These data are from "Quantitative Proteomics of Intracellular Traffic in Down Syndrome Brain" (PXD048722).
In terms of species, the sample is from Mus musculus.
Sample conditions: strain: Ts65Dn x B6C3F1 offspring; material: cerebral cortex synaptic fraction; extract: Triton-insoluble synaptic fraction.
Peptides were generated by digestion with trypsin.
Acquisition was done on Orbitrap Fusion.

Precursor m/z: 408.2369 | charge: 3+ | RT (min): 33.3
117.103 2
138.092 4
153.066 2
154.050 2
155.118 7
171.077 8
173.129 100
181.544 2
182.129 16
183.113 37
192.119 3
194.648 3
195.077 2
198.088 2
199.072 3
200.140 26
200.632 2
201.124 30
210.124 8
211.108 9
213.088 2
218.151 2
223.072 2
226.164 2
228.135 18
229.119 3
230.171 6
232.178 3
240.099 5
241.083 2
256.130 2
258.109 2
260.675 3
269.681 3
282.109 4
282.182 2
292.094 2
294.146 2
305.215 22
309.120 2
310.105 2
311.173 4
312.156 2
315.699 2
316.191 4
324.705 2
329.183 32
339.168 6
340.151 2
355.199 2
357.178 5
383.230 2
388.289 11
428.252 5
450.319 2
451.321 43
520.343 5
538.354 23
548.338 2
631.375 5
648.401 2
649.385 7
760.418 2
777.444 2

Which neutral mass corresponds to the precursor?
Result 1221.689 Da; calc: (m/z − 1.00728) × 3.

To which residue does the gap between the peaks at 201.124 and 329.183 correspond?
The difference is 128.059, which corresponds to glutamine (Q), residue mass 128.059.

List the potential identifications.
TVQVEQSK[TMTpro]
Est. probability: 95%
Close rivals: none in contention

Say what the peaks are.
173.129 is a2, 183.113 is b2-H2O, 200.140 is int. VQ-CO, 201.124 is b2, 211.108 is int. VE-H2O, 226.164 is y1^2, 228.135 is int. VQ, 229.119 is int. VE, 240.099 is int. EQ-H2O, 258.109 is int. EQ, 260.675 is y2-H2O^2, 269.681 is y2^2, 305.215 is tag ion, 311.173 is b3-H2O, 312.156 is b3-NH3, 324.705 is y3-H2O^2, 329.183 is b3, 339.168 is int. QVE-H2O, 357.178 is int. QVE, 428.252 is b4, 451.321 is y1, 520.343 is y2-H2O, 538.354 is y2, 648.401 is y3-H2O, 649.385 is y3-NH3, 777.444 is y4-H2O

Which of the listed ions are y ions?
y1 and y2.

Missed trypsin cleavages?
No.